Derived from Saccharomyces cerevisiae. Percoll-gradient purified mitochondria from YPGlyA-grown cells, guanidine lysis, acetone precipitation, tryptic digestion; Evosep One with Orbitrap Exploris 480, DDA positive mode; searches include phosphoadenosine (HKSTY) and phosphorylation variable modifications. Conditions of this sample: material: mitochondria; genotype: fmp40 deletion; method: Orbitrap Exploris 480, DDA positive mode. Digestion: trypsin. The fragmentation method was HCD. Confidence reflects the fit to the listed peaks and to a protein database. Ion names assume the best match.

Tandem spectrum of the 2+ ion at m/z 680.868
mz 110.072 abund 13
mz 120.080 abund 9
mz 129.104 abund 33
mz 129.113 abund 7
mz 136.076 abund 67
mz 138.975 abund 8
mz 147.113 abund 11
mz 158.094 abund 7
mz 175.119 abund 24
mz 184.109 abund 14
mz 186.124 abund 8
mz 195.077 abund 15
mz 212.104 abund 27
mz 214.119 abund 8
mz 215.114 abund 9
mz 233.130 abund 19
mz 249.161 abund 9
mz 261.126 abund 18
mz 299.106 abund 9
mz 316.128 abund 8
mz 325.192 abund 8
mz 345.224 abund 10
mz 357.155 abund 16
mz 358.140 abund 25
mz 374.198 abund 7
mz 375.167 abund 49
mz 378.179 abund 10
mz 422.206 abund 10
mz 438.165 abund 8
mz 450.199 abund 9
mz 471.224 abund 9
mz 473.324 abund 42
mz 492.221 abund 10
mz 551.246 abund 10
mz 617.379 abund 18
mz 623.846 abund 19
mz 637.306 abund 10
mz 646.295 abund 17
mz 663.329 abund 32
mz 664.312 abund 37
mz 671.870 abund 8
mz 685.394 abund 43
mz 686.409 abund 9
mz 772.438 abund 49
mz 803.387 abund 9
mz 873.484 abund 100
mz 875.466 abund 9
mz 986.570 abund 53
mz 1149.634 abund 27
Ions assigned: 147.113 = y1; 473.324 = y4; 685.394 = y6; 772.438 = y7; 873.484 = y8; 986.570 = y9; 1149.634 = y10; 623.846 = y11++; 212.104 = b2; 375.167 = b3; 129.104 = y1-H2O; 195.077 = b2-NH3; 357.155 = b3-H2O; 358.140 = b3-NH3; 471.224 = b4-NH3; 184.109 = a2; 671.870 = parent-H2O++; 233.130 = internal PY-CO; 261.126 = internal PY; 129.113 = imm. R; 136.076 = imm. Y
Possible identities:
- NPYLTSPDGLRK, high
Mods: none
Elemental formula: C60H97N17O19
Theoretical neutral mass: 1359.7147 Da
Matched intensity: 66%
Cleavages seen: 8 of 11
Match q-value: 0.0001
Precursor neutral mass: 1359.721 Da